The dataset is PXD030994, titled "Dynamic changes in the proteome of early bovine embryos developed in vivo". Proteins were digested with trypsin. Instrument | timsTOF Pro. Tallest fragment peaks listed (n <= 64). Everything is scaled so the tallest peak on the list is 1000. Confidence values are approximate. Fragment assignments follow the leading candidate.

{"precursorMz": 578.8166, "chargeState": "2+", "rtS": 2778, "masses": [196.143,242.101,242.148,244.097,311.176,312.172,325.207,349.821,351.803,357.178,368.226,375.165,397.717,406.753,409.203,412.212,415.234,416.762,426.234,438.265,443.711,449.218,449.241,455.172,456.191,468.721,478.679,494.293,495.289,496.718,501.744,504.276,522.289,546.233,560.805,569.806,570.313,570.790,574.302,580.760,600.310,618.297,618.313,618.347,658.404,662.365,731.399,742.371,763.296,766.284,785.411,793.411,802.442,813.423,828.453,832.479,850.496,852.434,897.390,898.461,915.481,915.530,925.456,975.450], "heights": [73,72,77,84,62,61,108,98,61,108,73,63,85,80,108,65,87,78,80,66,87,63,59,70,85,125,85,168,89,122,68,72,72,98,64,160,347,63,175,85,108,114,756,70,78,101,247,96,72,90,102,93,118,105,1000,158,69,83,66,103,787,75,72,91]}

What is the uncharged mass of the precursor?
1155.619 Da, found by subtracting 1.00728 from the m/z and multiplying the difference by 2.

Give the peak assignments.
504.276,y4
618.313,y5
731.399,y6
828.453,y7
915.481,y8
242.148,b2
426.234,b4
600.310,y5-18
898.461,y8-17
449.241,y8-18^2
409.203,b4-17
522.289,b5-17
569.806,p-18^2
438.265,internal-PINL

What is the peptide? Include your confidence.
  QLSPINLTDR - near certain

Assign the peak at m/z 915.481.
You are looking at y8 at m/z 915.481, which corresponds to the last 8 residues (SPINLTDR), charge 1+.

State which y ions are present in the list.
y4, y5, y6, y7 and y8.

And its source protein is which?
RNA 3'-terminal phosphate cyclase (RTCA, Q2HJ88), residues 177 to 186.